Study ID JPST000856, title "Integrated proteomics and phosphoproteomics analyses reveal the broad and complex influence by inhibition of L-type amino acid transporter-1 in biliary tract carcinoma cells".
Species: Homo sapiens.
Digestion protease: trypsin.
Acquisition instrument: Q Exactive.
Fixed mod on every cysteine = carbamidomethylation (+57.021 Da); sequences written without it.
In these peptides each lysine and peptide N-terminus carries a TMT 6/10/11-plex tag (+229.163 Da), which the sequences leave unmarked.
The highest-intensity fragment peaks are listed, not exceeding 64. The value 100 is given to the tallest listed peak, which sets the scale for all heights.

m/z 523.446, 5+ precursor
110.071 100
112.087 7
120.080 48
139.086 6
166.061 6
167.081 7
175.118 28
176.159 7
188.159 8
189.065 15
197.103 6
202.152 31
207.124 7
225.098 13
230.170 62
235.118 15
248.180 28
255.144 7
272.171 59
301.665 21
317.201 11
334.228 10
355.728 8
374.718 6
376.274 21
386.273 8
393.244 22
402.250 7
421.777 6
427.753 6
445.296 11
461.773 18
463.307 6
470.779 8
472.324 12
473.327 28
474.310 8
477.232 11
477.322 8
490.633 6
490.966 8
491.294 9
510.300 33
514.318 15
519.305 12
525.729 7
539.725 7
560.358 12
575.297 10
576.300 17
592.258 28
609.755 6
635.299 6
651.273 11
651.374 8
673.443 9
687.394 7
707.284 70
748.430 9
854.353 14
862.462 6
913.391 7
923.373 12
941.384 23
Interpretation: SCDDFSHM[Oxidation]GTLPHSKS[Phospho]PR 0.85; alternatively SCDDFSHM[Oxidation]GTLPHS[Phospho]KSPR 0.10
Too few site-determining ions to place the modification firmly.
Mods: oxidation on M8 and phosphorylation on S16 | Intensity explained: 59% | Bonds covered: 9 of 17
Interpreted peaks for the leading candidate: 110.07 [immonium H]; 112.09 [immonium R-NH3]; 120.08 [immonium F]; 175.12 [y1]; 197.10 [int SH-CO]; 207.12 [int PH-CO]; 225.10 [int SH]; 230.17 [cleaved tag]; 235.12 [int PH]; 255.14 [y2-NH3]; 272.17 [y2]; 317.20 [b1]; 393.24 [y5-H3PO4²⁺]; 445.30 [int SK]; 461.77 [y6-H3PO4²⁺]; 477.23 [b2]; 510.30 [y7-H3PO4²⁺]; 539.73 [b7²⁺]; 592.26 [b3]; 707.28 [b4]; 854.35 [b5]; 913.39 [a6]; 923.37 [b6-H2O]; 941.38 [b6]